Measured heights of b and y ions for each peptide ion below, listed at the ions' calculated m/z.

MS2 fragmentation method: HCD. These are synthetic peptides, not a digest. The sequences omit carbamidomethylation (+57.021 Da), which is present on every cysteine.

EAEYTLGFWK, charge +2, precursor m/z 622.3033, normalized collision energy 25
147.11 = 16.0 "y1"
201.09 = 28.3 "b2"
325.69 = 0.4 "y5^2"
330.13 = 19.2 "b3"
333.19 = 35.3 "y2"
376.21 = 2.1 "y6^2"
457.74 = 13.7 "y7^2"
480.26 = 13.6 "y3"
493.19 = 2.1 "b4"
522.26 = 3.3 "y8^2"
537.28 = 100.0 "y4"
557.78 = 1.7 "y9^2"
594.24 = 1.9 "b5"
650.37 = 64.2 "y5"
707.32 = 0.9 "b6"
751.41 = 96.0 "y6"
764.35 = 0.8 "b7"
911.41 = 0.9 "b8"
914.48 = 54.6 "y7"
1043.52 = 32.2 "y8"
1097.49 = 0.4 "b9"
1114.56 = 3.9 "y9"

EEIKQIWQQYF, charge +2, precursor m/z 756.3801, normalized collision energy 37
166.09 = 96.0 "y1"
259.09 = 100.0 "b2"
329.15 = 83.5 "y2"
372.18 = 22.7 "b3"
457.21 = 5.9 "y3"
464.25 = 9.7 "b7^2"
500.27 = 12.7 "b4"
592.31 = 30.2 "b9^2"
627.34 = 3.0 "y9^2"
628.33 = 58.3 "b5"
741.41 = 44.8 "b6"
927.49 = 15.9 "b7"
1055.55 = 10.7 "b8"
1183.61 = 3.8 "b9"

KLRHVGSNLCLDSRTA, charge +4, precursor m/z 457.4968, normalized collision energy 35
191.10 = 1.7 "y2"
275.14 = 1.1 "y5^2"
317.71 = 2.7 "b5^2"
331.68 = 1.0 "y6^2"
346.22 = 2.5 "b6^2"
347.20 = 2.9 "y3"
389.74 = 5.8 "b7^2"
411.69 = 1.9 "y7^2"
434.24 = 62.1 "y4"
446.76 = 100.0 "b8^2"
503.30 = 56.1 "b9^2"
535.35 = 2.8 "b4"
549.26 = 66.8 "y5"
583.32 = 12.5 "b10^2"
634.41 = 3.3 "b5"
662.35 = 36.3 "y6"
822.38 = 7.9 "y7"
892.51 = 6.3 "b8"
1005.60 = 2.2 "b9"

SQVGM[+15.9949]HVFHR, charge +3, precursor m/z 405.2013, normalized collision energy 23
175.12 = 5.2 "y1"
216.10 = 34.8 "b2"
312.18 = 2.8 "y2"
315.17 = 3.3 "b3"
348.19 = 3.5 "y5^2"
421.71 = 3.1 "y6^2"
450.22 = 39.8 "y7^2"
459.25 = 10.8 "y3"
499.75 = 100.0 "y8^2"
558.31 = 3.4 "y4"
695.37 = 2.7 "y5"

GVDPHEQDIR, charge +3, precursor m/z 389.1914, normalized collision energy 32
157.10 = 13.3 "b2"
175.12 = 13.7 "y1"
272.12 = 1.5 "b3"
288.20 = 100.0 "y2"
399.20 = 35.1 "y6^2"
403.23 = 2.8 "y3"
447.73 = 21.5 "y7^2"
496.23 = 0.9 "b9^2"
505.24 = 0.9 "y8^2"
531.29 = 12.5 "y4"
660.33 = 36.2 "y5"
797.39 = 12.5 "y6"

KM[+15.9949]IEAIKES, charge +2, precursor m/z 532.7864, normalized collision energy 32
106.05 = 20.9 "y1"
235.09 = 19.5 "y2"
276.14 = 20.5 "b2"
363.19 = 70.0 "y3"
389.22 = 10.9 "b3"
476.27 = 13.3 "y4"
480.27 = 53.1 "b8^2"
518.26 = 13.1 "b4"
547.31 = 16.3 "y5"
589.30 = 39.6 "b5"
676.35 = 20.9 "y6"
702.39 = 100.0 "b6"
789.44 = 33.7 "y7"
830.48 = 18.0 "b7"
936.47 = 21.8 "y8"

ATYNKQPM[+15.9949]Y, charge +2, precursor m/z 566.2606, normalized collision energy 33
173.09 = 22.8 "b2"
182.08 = 8.9 "y1"
329.12 = 14.6 "y2"
336.16 = 1.5 "b3"
353.68 = 2.3 "b6^2"
398.69 = 0.3 "y6^2"
402.21 = 2.7 "b7^2"
426.17 = 100.0 "y3"
450.20 = 3.6 "b4"
475.72 = 0.8 "b8^2"
480.22 = 4.9 "y7^2"
530.74 = 0.6 "y8^2"
554.23 = 4.8 "y4"
578.29 = 5.5 "b5"
682.32 = 16.5 "y5"
706.35 = 23.2 "b6"
796.37 = 24.6 "y6"
803.40 = 1.2 "b7"
950.44 = 1.2 "b8"
959.43 = 12.2 "y7"
1060.48 = 0.7 "y8"

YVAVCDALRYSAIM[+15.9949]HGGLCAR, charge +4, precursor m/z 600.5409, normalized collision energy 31
175.12 = 4.1 "y1"
263.14 = 31.8 "b2"
334.18 = 8.3 "b3"
385.69 = 16.6 "y7^2"
406.19 = 2.7 "y3"
459.21 = 8.0 "y8^2"
515.75 = 3.3 "y9^2"
551.27 = 1.2 "y10^2"
564.62 = 6.0 "y15^3"
576.29 = 7.9 "y5"
602.96 = 2.2 "y16^3"
633.31 = 27.6 "y6"
656.31 = 24.8 "y17^3"
676.32 = 2.4 "y12^2"
689.33 = 22.5 "y18^3"
713.01 = 100.0 "y19^3"
746.03 = 11.2 "y20^3"
770.37 = 17.3 "y7"
810.91 = 2.2 "y14^2"
846.43 = 1.8 "y15^2"
903.94 = 2.5 "y16^2"
917.41 = 2.9 "y8"
983.96 = 9.8 "y17^2"
997.48 = 5.5 "b18^2"
1369.66 = 1.3 "b12"

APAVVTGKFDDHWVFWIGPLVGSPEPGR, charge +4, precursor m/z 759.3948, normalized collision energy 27
169.10 = 7.1 "b2"
175.12 = 9.0 "y1"
240.13 = 4.9 "b3"
278.15 = 18.8 "y5^2"
321.66 = 8.0 "y6^2"
329.19 = 23.9 "y3"
339.20 = 3.3 "b4"
458.24 = 3.4 "y4"
504.78 = 10.8 "y10^2"
533.29 = 4.0 "y11^2"
539.32 = 6.9 "b6"
555.29 = 52.4 "y5"
642.32 = 20.3 "y6"
676.34 = 5.5 "b18^3"
699.34 = 100.0 "y7"
712.85 = 5.1 "b13^2"
762.39 = 12.2 "b14^2"
779.41 = 3.9 "b21^3"
798.41 = 28.1 "y8"
798.42 = 28.1 "b22^3"
827.43 = 4.5 "b23^3"
835.92 = 17.2 "b15^2"
911.49 = 8.7 "y9"
928.96 = 19.2 "b16^2"
932.48 = 4.0 "y25^3"
985.50 = 11.6 "b17^2"
1008.55 = 11.3 "y10"
1014.01 = 34.8 "b18^2"
1065.57 = 7.3 "y11"
1119.08 = 7.5 "b20^2"

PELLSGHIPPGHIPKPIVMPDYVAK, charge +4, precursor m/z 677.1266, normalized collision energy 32
147.11 = 13.4 "y1"
218.15 = 21.1 "y2"
227.10 = 41.3 "b2"
317.22 = 9.7 "y3"
340.19 = 26.3 "b3"
346.68 = 5.8 "y6^2"
367.70 = 94.9 "b7^2"
412.20 = 1.8 "y7^2"
424.24 = 14.4 "b8^2"
453.27 = 7.2 "b4"
472.76 = 3.3 "b9^2"
480.28 = 33.0 "y4"
540.30 = 4.6 "b5"
549.80 = 1.6 "b11^2"
566.81 = 19.6 "y10^2"
588.00 = 7.0 "y16^3"
595.31 = 3.8 "y5"
597.32 = 14.6 "b6"
618.33 = 18.6 "b12^2"
620.35 = 43.2 "y17^3"
630.85 = 3.0 "y11^2"
674.87 = 1.9 "b13^2"
679.38 = 6.6 "y12^2"
692.36 = 63.6 "y6"
722.73 = 1.6 "y20^3"
723.40 = 4.9 "b14^2"
734.38 = 96.3 "b7"
735.92 = 1.5 "y13^2"
789.44 = 2.5 "y22^3"
823.40 = 31.1 "y7"
827.13 = 5.0 "y23^3"
832.96 = 3.1 "y15^2"
847.47 = 40.3 "b8"
870.15 = 1.7 "y24^3"
881.49 = 17.5 "y16^2"
922.47 = 40.6 "y8"
930.02 = 100.0 "y17^2"
986.56 = 6.4 "y18^2"
1007.57 = 3.1 "b19^2"
1035.55 = 8.0 "y9"
1098.59 = 4.2 "b11"
1113.61 = 2.7 "b21^2"
1132.61 = 40.2 "y10"
1235.65 = 3.7 "b12"
1348.74 = 4.6 "b13"
1357.75 = 26.4 "y12"
1470.84 = 2.1 "y13"

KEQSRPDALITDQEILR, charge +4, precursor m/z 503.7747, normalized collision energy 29
175.12 = 17.7 "y1"
201.15 = 1.5 "y3^2"
288.20 = 30.9 "y2"
329.70 = 4.2 "y5^2"
387.21 = 0.9 "y6^2"
401.29 = 43.2 "y3"
413.89 = 2.5 "b11^3"
421.21 = 3.6 "b7^2"
437.74 = 2.4 "y7^2"
452.24 = 1.3 "b12^3"
456.73 = 15.8 "b8^2"
513.27 = 100.0 "b9^2"
530.33 = 47.4 "y4"
537.94 = 0.7 "b14^3"
569.81 = 61.9 "b10^2"
620.34 = 18.9 "b11^2"
628.67 = 0.9 "y16^3"
629.34 = 1.9 "b5"
658.39 = 14.8 "y5"
677.85 = 30.7 "b12^2"
741.88 = 8.2 "b13^2"
773.42 = 9.1 "y6"
806.40 = 5.3 "b14^2"
841.42 = 1.2 "b7"
874.46 = 4.8 "y7"
912.45 = 1.6 "b8"
1025.54 = 7.3 "b9"
1138.62 = 1.3 "b10"

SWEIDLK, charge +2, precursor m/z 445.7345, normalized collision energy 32
147.11 = 38.6 "y1"
260.20 = 87.8 "y2"
274.12 = 53.5 "b2"
375.22 = 27.7 "y3"
403.16 = 6.7 "b3"
488.31 = 23.1 "y4"
617.35 = 100.0 "y5"
803.43 = 6.1 "y6"

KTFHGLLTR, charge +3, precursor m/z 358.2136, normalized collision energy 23
175.12 = 3.9 "y1"
195.13 = 1.5 "y3^2"
230.15 = 0.4 "b2"
251.67 = 1.6 "y4^2"
257.64 = 12.5 "b4^2"
276.17 = 12.0 "y2"
280.18 = 1.6 "y5^2"
286.15 = 6.8 "b5^2"
342.70 = 7.0 "b6^2"
348.71 = 51.2 "y6^2"
377.22 = 1.8 "b3"
389.25 = 48.7 "y3"
399.24 = 1.8 "b7^2"
422.25 = 16.7 "y7^2"
449.76 = 0.7 "b8^2"
472.77 = 100.0 "y8^2"
502.33 = 14.2 "y4"
514.28 = 3.5 "b4"
559.36 = 43.3 "y5"
571.30 = 3.4 "b5"
684.38 = 0.9 "b6"
696.42 = 7.7 "y6"